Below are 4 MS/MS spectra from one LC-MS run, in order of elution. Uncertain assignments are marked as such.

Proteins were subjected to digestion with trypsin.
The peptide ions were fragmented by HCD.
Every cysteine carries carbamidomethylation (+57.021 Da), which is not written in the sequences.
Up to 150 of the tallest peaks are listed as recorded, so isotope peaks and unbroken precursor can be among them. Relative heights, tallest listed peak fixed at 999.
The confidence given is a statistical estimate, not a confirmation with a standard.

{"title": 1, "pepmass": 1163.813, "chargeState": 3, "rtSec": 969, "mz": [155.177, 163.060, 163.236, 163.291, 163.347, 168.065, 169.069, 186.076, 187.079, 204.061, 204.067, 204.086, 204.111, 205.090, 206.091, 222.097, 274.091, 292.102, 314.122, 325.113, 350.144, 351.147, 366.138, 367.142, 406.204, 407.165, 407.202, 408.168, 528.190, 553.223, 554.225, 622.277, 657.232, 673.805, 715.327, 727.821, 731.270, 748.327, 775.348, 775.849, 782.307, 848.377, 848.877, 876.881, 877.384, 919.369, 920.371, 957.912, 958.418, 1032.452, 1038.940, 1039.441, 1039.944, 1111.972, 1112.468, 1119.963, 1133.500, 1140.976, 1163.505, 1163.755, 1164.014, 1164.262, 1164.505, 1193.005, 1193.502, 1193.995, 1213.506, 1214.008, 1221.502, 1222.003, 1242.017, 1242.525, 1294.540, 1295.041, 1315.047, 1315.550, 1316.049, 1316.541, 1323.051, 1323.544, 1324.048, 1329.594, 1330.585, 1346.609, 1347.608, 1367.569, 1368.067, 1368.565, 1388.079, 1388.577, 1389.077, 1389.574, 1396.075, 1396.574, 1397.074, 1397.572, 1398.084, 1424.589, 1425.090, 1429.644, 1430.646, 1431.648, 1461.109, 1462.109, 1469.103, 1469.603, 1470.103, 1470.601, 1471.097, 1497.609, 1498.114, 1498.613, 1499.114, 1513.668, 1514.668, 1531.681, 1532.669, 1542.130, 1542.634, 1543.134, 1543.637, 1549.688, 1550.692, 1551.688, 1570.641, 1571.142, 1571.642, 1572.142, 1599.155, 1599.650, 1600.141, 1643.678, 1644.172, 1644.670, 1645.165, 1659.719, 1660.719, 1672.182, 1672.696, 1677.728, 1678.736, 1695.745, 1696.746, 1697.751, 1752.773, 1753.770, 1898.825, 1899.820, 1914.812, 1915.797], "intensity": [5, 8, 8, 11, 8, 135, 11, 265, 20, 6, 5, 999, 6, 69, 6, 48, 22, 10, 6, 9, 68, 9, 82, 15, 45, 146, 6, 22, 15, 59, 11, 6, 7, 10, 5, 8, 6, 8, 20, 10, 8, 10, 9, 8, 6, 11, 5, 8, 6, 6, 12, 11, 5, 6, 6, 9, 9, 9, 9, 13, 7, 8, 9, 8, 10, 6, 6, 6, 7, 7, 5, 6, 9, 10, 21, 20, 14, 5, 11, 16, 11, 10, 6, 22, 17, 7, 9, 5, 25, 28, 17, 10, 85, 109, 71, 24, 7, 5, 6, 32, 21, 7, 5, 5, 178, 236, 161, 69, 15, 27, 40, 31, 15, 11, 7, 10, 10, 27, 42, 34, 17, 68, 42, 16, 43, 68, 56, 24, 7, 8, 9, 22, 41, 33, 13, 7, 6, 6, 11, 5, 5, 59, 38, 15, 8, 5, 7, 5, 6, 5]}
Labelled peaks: none
Sequence: none found

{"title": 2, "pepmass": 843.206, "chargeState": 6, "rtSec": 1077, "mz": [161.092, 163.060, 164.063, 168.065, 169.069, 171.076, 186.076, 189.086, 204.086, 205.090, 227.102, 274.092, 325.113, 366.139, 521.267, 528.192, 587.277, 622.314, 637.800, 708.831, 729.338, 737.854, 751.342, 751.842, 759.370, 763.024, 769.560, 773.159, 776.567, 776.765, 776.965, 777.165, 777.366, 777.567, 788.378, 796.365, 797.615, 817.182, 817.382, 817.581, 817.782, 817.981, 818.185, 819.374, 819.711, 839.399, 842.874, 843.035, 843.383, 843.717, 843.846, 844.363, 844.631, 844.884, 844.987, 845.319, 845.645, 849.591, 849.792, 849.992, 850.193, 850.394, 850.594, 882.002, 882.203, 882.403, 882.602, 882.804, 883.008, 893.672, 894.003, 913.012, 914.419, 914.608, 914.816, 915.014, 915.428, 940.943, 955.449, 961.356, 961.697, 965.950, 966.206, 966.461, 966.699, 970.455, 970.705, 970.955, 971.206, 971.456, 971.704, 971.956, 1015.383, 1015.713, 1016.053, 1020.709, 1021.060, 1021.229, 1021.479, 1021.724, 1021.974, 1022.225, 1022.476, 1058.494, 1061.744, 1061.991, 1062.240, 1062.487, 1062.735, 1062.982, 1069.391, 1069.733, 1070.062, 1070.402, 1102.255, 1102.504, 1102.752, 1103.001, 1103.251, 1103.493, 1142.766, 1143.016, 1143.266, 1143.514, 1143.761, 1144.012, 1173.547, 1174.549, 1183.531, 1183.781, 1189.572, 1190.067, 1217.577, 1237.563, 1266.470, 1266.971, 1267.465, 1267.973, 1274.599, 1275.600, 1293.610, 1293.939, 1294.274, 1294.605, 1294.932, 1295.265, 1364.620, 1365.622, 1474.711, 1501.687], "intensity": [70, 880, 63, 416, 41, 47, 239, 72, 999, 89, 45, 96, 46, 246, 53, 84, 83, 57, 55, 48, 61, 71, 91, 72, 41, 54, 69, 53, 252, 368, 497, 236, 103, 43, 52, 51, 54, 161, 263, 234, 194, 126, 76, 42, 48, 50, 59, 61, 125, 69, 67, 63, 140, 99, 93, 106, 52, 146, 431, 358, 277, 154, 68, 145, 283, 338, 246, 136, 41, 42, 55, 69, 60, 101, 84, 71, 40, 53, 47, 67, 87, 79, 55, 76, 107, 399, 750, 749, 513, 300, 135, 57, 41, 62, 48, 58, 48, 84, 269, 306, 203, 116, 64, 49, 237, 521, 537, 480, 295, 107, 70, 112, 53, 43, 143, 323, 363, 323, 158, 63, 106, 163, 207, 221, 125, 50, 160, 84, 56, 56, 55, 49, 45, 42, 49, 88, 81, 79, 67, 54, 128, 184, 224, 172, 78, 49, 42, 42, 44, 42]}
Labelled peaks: 521.27 y5+ | 622.31 y6+ | 759.37 y7+ | 970.46 y9+ | 189.09 b2+ | 1364.62 b13+ | 1501.69 b14+ | 751.34 b14++ | 1058.49 b20++ | 171.08 b2-H2O+ | 1021.48 b10-H2O+ | 955.45 b18-H2O++ | 1237.56 b24-H2O++ | 161.09 a2+ | 168.07 oxonium HexNAc-2H2O | 186.08 oxonium HexNAc-H2O | 204.09 oxonium HexNAc | 366.14 oxonium HexHexNAc | 528.19 oxonium Hex2HexNAc | 776.57 Y1^5 | 817.18 Y2^5 | 849.59 Y3^5 | 882.00 Y4^5 | 914.42 Y5^5 | 1021.23 Y2++++ | 1061.74 Y3++++ | 1102.26 Y4++++ | 1142.77 Y5++++ | 1293.61 Y1+++ | 169.07 oxonium HexNAc-2H2O 13C | 205.09 oxonium HexNAc 13C | 751.84 b14++ 13C | 776.77 Y1^5 13C | 776.97 Y1^5 13C2 | 777.17 Y1^5 13C3 | 817.38 Y2^5 13C | 817.58 Y2^5 13C2 | 817.78 Y2^5 13C3 | 849.79 Y3^5 13C | 849.99 Y3^5 13C2 | 850.19 Y3^5 13C3 | 882.20 Y4^5 13C | 882.40 Y4^5 13C2 | 882.60 Y4^5 13C3 | 1061.99 Y3++++ 13C | 1062.24 Y3++++ 13C2 | 1062.49 Y3++++ 13C3 | 1102.50 Y4++++ 13C | 1102.75 Y4++++ 13C2 | 1103.00 Y4++++ 13C3 | 1143.02 Y5++++ 13C | 1143.27 Y5++++ 13C2 | 1143.51 Y5++++ 13C3 | 1293.94 Y1+++ 13C | 1294.27 Y1+++ 13C2 | 1294.61 Y1+++ 13C3 | 1365.62 b13+ 13C
Sequence: TSTSLHSHTSSTHHPEVTSTSTTSITPNHTSTGTR carrying about 1378 Da of N-glycan of unsettled composition (prob. 90%)

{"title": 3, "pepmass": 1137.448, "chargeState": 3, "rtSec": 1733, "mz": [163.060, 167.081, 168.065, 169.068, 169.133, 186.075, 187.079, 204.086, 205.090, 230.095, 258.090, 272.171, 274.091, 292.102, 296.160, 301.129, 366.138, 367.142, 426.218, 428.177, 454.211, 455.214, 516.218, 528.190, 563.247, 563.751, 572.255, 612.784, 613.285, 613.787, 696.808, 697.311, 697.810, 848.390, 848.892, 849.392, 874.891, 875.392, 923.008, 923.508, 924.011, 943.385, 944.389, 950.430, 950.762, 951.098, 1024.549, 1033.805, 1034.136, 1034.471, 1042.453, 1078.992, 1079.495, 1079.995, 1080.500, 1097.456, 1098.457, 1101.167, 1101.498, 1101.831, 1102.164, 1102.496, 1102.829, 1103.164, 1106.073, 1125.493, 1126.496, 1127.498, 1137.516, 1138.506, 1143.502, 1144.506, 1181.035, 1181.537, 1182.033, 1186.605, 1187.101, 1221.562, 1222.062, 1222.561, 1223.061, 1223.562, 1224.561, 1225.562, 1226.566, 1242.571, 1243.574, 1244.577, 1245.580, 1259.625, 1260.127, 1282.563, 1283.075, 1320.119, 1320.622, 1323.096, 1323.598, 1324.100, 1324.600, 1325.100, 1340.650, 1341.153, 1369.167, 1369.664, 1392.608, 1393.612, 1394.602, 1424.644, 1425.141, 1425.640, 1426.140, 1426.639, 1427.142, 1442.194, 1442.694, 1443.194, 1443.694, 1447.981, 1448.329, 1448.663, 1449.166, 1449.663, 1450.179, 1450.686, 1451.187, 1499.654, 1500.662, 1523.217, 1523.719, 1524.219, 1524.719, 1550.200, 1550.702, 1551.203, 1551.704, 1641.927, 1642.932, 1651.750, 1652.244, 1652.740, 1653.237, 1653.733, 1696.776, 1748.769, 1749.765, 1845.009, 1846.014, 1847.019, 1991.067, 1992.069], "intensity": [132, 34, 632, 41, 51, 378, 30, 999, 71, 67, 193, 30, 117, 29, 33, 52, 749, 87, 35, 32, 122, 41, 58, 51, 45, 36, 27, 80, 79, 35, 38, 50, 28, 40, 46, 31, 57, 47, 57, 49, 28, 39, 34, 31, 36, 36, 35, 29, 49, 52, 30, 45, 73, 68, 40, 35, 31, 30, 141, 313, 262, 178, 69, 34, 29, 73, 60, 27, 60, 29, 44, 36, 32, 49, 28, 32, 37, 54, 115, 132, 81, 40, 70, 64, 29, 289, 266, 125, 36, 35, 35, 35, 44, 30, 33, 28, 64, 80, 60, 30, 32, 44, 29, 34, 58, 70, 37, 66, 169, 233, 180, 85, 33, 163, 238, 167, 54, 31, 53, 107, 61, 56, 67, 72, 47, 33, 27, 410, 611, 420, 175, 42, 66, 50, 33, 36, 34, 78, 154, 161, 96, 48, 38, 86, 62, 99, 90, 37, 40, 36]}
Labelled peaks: none
Sequence: unknown

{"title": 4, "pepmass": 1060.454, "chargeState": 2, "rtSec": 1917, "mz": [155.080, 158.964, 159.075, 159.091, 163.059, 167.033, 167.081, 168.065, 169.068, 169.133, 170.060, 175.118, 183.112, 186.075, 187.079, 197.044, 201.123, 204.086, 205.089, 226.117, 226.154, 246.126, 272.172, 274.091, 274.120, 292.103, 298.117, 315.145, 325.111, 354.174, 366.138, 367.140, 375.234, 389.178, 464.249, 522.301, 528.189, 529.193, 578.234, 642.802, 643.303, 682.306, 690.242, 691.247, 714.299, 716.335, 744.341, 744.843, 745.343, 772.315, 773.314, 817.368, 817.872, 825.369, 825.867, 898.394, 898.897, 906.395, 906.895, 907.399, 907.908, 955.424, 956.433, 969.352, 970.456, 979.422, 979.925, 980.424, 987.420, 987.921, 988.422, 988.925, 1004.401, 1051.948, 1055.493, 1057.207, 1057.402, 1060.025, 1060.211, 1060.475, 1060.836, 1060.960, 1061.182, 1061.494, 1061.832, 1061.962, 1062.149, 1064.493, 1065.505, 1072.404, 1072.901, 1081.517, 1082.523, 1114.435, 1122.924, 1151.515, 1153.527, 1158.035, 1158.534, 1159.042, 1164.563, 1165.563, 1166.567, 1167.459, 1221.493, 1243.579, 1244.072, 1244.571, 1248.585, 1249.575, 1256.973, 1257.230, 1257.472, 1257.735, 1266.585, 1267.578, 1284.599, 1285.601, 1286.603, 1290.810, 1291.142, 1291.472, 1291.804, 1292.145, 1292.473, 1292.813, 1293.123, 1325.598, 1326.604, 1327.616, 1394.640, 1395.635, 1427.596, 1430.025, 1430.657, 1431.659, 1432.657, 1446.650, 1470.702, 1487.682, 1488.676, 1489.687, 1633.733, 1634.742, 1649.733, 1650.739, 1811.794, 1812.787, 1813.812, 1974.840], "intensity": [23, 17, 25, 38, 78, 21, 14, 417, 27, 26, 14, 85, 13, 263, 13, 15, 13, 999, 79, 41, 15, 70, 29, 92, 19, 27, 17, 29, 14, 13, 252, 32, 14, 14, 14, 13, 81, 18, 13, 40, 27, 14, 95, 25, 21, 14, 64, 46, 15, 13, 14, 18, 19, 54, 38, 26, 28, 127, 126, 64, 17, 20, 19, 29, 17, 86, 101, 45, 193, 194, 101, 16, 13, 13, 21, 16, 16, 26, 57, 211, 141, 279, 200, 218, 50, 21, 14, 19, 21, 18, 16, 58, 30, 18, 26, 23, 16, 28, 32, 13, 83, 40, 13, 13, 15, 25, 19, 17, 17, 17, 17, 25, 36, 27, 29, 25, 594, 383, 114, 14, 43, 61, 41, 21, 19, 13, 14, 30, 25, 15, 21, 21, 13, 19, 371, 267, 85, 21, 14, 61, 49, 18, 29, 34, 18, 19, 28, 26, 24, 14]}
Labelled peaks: 175.12 y1+ | 375.23 y3+ | 522.30 y4+ | 315.15 b2+ | 298.12 b2-NH3+ | 168.07 oxonium HexNAc-2H2O | 186.08 oxonium HexNAc-H2O | 204.09 oxonium HexNAc | 366.14 oxonium HexHexNAc | 528.19 oxonium Hex2HexNAc | 642.80 Y1++ | 744.34 Y2++ | 817.37 Y2+Fuc++ | 825.37 Y3++ | 906.40 Y4++ | 987.42 Y5++ | 1081.52 Y0+ | 1284.60 Y1+ | 1430.66 Y1+Fuc+ | 1487.68 Y2+ | 1633.73 Y2+Fuc+ | 1649.73 Y3+ | 1811.79 Y4+ | 183.11 internal TV-H2O | 201.12 internal TV | 159.09 imm. W | 169.07 oxonium HexNAc-2H2O 13C | 187.08 oxonium HexNAc-H2O 13C | 205.09 oxonium HexNAc 13C | 367.14 oxonium HexHexNAc 13C | 529.19 oxonium Hex2HexNAc 13C | 643.30 Y1++ 13C | 744.84 Y2++ 13C | 745.34 Y2++ 13C2 | 817.87 Y2+Fuc++ 13C | 825.87 Y3++ 13C | 906.90 Y4++ 13C | 907.40 Y4++ 13C2 | 907.91 Y4++ 13C3 | 987.92 Y5++ 13C | 988.42 Y5++ 13C2 | 988.93 Y5++ 13C3 | 1082.52 Y0+ 13C | 1285.60 Y1+ 13C | 1286.60 Y1+ 13C2 | 1431.66 Y1+Fuc+ 13C | 1432.66 Y1+Fuc+ 13C2 | 1488.68 Y2+ 13C | 1489.69 Y2+ 13C2 | 1634.74 Y2+Fuc+ 13C | 1650.74 Y3+ 13C | 1812.79 Y4+ 13C
Sequence: WQMNFTVR, glycosylated (about 1038 Da of glycan, composition uncertain) (prob. 90%)